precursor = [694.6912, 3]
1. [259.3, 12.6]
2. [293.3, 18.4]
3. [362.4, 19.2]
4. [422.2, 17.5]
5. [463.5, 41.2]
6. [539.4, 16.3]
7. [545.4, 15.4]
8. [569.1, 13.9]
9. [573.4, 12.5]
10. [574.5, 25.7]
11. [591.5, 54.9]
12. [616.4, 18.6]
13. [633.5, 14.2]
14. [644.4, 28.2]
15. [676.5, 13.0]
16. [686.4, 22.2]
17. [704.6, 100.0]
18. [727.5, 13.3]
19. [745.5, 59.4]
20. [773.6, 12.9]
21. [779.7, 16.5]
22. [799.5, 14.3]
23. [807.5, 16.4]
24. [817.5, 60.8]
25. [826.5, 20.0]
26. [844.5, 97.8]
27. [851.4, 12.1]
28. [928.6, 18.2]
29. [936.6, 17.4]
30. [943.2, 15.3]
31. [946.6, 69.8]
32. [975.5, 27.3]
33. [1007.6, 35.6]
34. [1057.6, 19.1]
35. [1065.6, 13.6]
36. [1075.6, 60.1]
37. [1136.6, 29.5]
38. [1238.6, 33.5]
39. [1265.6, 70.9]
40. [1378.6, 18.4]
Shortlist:
#1 SLKSAEEVYEEILQTSQK (very strong)
Precursor error: -0.5 ppm
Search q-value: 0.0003
Species: Pogona vitticeps
Fragment annotation: 362.4 [y3]; 463.5 [y4]; 569.1 [b10++]; 573.4 [y5-H2O]; 591.5 [y5]; 616.4 [b6]; 633.5 [b11++]; 686.4 [y6-H2O]; 704.6 [y6]; 727.5 [b7-H2O]; 745.5 [b7]; 799.5 [y7-H2O]; 817.5 [y7]; 826.5 [b8-H2O]; 844.5 [b8]; 928.6 [y8-H2O]; 946.6 [y8]; 1007.6 [b9]; 1057.6 [y9-H2O]; 1075.6 [y9]; 1136.6 [b10]; 1238.6 [y10]; 1265.6 [b11]; 1378.6 [b12]

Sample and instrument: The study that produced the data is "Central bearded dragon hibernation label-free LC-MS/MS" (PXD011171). Source organism: Pogona vitticeps. For digestion, trypsin was used. Spectra were acquired on Orbitrap Fusion Lumos. MS2 resolution: low (0.5 m/z tolerance).